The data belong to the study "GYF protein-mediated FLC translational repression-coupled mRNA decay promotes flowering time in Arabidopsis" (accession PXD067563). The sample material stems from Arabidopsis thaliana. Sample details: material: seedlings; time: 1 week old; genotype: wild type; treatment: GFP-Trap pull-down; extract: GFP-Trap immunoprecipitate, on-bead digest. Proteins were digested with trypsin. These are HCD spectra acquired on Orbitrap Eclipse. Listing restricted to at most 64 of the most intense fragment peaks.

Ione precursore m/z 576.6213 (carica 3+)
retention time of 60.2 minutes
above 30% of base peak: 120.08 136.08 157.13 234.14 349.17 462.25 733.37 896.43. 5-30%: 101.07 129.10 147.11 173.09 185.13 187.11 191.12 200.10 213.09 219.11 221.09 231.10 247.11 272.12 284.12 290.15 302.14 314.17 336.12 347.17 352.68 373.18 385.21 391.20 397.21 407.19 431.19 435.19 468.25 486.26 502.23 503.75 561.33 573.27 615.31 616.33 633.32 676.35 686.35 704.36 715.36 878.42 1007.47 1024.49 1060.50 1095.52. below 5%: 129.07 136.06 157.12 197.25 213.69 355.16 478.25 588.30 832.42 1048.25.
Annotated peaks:
- y1 +K, 147.11
- y2 +S, 234.14
- y3 +D, 349.17
- y4 +I, 462.25
- y5 +V, 561.33
- y6 +D, 676.35
- y7 +G, 733.37
- y8 +Y, 896.43
- y9 +Q, 1024.49
- y10 +A, 1095.52
- b2 +AL, 185.13
- b3 +E, 314.17
- b5 +TA, 486.26
- b6 +F, 633.32
- b7 +A, 704.36
- b8 +Q, 832.42
- y1-H2O, 129.10
- y7-H2O, 715.36
- y8-H2O, 878.42
- y9-NH3, 1007.47
- y9-H2O++, 503.75
- b4-H2O, 397.21
- b5-H2O, 468.25
- b6-H2O, 615.31
- b7-H2O, 686.35
- a2, 157.13
- internal TA, 173.09
- internal AF-CO, 191.12
- internal AQ, 200.10
- internal ET-H2O, 213.09
- internal AF, 219.11
- internal YG, 221.09
- internal ET, 231.10
- internal GDV, 272.12
- internal AFA, 290.15
- internal YGD, 336.12
- internal FAQ, 347.17
- internal GDVI, 385.21
- internal TAFA, 391.20
- internal YGDV, 435.19
- Imm-Q, 101.07
- Imm-F, 120.08
- Imm-Y, 136.08
Possible sequences:
  ALETAFAQYGDVIDSK | confident
Modifications: none | Theoretical neutral mass: 1726.8414 Da | Mass error: +0.4 ppm | Bond coverage: 13 of 15